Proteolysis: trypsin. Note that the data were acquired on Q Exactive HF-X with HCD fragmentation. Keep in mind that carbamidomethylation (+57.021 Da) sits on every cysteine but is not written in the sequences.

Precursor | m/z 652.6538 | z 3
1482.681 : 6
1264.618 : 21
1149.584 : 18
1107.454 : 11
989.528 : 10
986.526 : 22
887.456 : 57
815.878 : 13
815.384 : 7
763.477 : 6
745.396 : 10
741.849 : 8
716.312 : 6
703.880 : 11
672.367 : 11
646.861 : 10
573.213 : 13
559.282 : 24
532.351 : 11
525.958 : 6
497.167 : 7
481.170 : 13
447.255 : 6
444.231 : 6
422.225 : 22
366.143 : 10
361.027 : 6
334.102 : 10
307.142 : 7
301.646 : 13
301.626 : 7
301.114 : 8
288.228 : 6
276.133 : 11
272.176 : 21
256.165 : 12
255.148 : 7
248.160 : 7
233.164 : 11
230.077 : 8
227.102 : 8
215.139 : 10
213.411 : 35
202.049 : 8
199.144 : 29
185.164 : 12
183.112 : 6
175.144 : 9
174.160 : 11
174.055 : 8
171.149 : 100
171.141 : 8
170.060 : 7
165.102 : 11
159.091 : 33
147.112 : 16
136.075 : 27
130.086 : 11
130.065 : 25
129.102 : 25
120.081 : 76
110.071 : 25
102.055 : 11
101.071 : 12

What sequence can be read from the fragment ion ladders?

The precursor is at m/z 652.6538, its charge is 3+, and its neutral mass is 1954.940 Da.

y series, C-terminal residue first, counted from water plus a proton (19.018):
y1 147.112: +128.094 = K
y2 248.160: +101.048 = T
y4 422.225: +174.065 = possibly S + S
y5 559.282: +137.057 = H
y6 672.367: +113.085 = L/I
y8 887.456: +215.089 = a gap that may be N + T, or Q + S (this step gives no order)
y9 986.526: +99.070 = V
y10 1149.584: +163.058 = Y
y11 1264.618: +115.034 = D
y? 1482.681: +218.063 = a gap that may be A + M(+15.99), or M + S (this step gives no order)
The last y ion falls 473.27 short of MH+, which corresponds to a gap, not read here

The b ions, taken from the N-terminus, build up from a proton (1.007):
b2 199.144: +198.137 = possibly V + V
b3 256.165: +57.021 = G

The complement of y 1482.681 lies 218.11 from b 256.165: a gap that may be A + F (this step gives no order)

Partial sequence: (198.137 Da)G(218.11 Da)(218.063 Da)DYV(215.089 Da)LH(174.065 Da)TK. L = Leu or Ile.

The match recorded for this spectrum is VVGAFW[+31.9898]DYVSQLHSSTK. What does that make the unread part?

198.137 Da is VV, whose residues add up to 198.137.
218.11 Da is AF, whose residues add up to 218.106.
218.063 Da is W[+31.9898], whose residues add up to 218.069.
215.089 Da is SQ, whose residues add up to 215.091.
174.065 Da is SS, whose residues add up to 174.064.
Peptide mass: 1954.942 Da (calculated).

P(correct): 90%
Matched peaks: 147.11 [y1] | 248.16 [y2] | 422.23 [y4] | 559.28 [y5] | 672.37 [y6] | 887.46 [y8] | 444.23 [y8 2+] | 986.53 [y9] | 1149.58 [y10] | 1264.62 [y11] | 1482.68 [y12] | 741.85 [y12 2+] | 815.38 [y13 2+] | 199.14 [b2] | 256.17 [b3] | 129.10 [y1-H2O] | 130.09 [y1-NH3] | 171.15 [a2] | 276.13 [int(GAF)] | 334.10 [int(W[+31.9898]D)] | 366.14 [int(FW[+31.9898])] | 481.17 [int(FW[+31.9898]D)] | 497.17 [int(W[+31.9898]DY)] | 101.07 [imm Q] | 110.07 [imm H] | 120.08 [imm F] | 136.08 [imm Y] | 159.09 [imm W] | 815.88 [y13 2+ 13C]